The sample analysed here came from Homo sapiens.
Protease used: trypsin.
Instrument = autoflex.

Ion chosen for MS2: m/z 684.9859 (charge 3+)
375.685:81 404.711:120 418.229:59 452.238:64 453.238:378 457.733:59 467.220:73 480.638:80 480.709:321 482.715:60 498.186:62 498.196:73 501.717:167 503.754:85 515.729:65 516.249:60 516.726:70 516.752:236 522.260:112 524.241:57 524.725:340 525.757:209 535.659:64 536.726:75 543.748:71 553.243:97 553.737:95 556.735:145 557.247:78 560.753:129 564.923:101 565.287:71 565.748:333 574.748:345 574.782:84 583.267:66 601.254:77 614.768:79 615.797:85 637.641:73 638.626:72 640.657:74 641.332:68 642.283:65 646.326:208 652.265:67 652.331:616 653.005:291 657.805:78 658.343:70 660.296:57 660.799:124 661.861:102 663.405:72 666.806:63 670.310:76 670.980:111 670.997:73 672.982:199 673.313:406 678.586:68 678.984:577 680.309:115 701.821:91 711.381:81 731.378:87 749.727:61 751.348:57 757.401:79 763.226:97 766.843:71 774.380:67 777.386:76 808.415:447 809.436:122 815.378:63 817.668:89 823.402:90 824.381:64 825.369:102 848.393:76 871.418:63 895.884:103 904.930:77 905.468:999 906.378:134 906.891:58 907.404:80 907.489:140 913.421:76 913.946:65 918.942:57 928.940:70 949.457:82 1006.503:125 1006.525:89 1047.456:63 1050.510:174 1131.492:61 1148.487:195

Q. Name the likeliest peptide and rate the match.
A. KLS[+79.9663]LEGDHSTPPSAYGSVK (confidence 99%)

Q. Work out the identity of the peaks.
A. 905.468 y9, 652.331 precursor-H3PO4^3, 678.984 precursor-H2O^3, 808.415 y8, 673.313 y13^2, 453.238 y9^2, 574.748 b10^2, 565.748 b10-H2O^2, 480.709 b8^2, 525.757 b10-H3PO4^2, 1148.487 b10, 1050.510 b10-H3PO4, 906.378 y17^2, 404.711 y8^2, 522.260 b4, 895.884 b17-NH3^2, 701.821 y14^2, 1006.525 y10, 503.754 y10^2, 615.797 y12^2, 949.457 b9-H3PO4, 711.381 y7, 614.768 b11-NH3^2, 904.930 b18-H3PO4^2, 913.946 y18-H3PO4^2, 1047.456 b9, 1131.492 b10-NH3

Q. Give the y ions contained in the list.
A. y7, y8, y9, y10, y12, y13, y14 and y17.

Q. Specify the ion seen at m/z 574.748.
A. The peak at m/z 574.748 belongs to b10^2, i.e. the first 10 residues (KLSLEGDHST), charge 2+.

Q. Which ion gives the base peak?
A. The peak at m/z 905.468 belongs to y9, i.e. the last 9 residues (PPSAYGSVK), charge 1+.